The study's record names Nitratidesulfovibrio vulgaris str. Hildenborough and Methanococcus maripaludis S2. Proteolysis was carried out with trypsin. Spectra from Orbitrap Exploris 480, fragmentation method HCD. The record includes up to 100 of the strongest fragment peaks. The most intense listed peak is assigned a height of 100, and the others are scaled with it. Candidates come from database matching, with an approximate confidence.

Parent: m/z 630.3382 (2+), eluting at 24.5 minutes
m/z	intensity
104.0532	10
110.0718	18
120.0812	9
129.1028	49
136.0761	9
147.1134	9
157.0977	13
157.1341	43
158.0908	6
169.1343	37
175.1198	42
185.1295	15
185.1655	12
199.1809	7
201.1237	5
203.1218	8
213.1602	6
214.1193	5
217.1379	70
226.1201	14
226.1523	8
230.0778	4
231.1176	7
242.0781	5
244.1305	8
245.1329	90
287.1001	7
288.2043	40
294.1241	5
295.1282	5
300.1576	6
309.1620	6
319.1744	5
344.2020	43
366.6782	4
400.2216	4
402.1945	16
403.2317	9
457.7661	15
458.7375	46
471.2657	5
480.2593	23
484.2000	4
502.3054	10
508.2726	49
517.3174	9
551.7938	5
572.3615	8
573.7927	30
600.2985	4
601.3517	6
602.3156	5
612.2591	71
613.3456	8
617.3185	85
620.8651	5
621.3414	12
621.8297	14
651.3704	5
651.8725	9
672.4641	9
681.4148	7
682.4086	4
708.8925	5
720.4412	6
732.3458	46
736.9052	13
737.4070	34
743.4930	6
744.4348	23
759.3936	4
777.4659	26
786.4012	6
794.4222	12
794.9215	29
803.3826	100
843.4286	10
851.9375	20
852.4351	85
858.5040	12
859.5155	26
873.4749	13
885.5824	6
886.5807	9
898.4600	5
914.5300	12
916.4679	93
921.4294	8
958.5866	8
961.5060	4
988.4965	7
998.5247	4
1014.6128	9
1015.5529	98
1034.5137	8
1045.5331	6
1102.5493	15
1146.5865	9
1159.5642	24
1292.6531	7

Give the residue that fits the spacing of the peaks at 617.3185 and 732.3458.
Delta = 115.0273; match: aspartate (D) (residue mass 115.0269).

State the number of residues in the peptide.
It contains 11 residues.

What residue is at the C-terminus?
Arginine, written R.

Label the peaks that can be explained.
imm(M) = 104.0532, imm(H) = 110.0718, imm(F) = 120.0812, internal LA-CO = 157.1341, y1-NH3 = 158.0908, y1 = 175.1198, internal LA = 185.1295, internal VL-CO = 185.1655, internal MV-CO = 203.1218, internal VL = 213.1602, a2 = 217.1379, internal MV = 231.1176, b2 = 245.1329, y5-H2O++ = 300.1576, y5++ = 309.1620, b3 = 344.2020, y6++ = 366.6782, y7++ = 402.1945, y8++ = 458.7375, y4 = 480.2593, y9++ = 508.2726, y10++ = 573.7927, y5 = 617.3185, y6 = 732.3458, y7 = 803.3826, y8-H2O = 898.4600, y8 = 916.4679, y10 = 1146.5865

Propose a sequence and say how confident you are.
LMVLADHGFTR
Chance of being right: 99%
Competing matches: none

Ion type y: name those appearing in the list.
y1, y4, y5, y6, y7, y8, y9 and y10.

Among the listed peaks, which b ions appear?
b2 and b3.

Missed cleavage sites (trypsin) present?
None were missed.